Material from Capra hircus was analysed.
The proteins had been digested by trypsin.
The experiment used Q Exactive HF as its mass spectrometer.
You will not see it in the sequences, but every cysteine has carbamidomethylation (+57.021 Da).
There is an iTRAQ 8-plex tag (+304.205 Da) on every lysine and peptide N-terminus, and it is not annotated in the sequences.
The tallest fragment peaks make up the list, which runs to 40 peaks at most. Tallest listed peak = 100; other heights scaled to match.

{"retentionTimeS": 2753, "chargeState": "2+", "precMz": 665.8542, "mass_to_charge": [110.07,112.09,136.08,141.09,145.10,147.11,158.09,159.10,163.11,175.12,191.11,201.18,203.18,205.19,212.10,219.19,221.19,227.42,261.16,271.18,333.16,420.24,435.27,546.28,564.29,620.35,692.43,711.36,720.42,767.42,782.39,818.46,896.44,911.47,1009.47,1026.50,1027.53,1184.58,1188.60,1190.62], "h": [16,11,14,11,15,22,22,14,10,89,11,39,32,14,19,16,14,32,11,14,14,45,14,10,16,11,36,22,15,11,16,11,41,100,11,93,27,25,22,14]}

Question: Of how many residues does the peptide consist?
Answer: It has 9 residues.

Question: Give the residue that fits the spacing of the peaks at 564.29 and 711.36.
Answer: Observed difference: 147.07. Matching residue: phenylalanine (F). Residue mass: 147.07.

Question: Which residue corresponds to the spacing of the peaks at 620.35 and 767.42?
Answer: The separation is 147.07, consistent with phenylalanine (F) at residue mass 147.07.

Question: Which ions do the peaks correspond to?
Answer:
* 112.09 = immonium R-NH3
* 158.09 = y1-NH3
* 175.12 = y1
* 261.16 = internal FL
* 271.18 = y2-NH3
* 333.16 = internal FAN
* 420.24 = b1
* 435.27 = y3
* 546.28 = b3-H2O
* 564.29 = b3
* 620.35 = y5
* 711.36 = b4
* 767.42 = y6
* 782.39 = b5
* 896.44 = b6
* 911.47 = y8
* 1026.50 = b7-NH3

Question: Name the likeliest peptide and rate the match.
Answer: DGSFANFLR (almost certain, 99%)

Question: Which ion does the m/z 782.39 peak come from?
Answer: That peak, m/z 782.39, is b5: the first 5 residues (DGSFA), charge 1+.

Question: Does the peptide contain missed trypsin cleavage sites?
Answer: The peptide contains none.

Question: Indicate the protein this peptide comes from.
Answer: Multidrug resistance-associated protein 1 (ABCC3, A0A452EPE3), residues 842 to 850.

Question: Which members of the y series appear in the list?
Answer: y1, y3, y5, y6 and y8.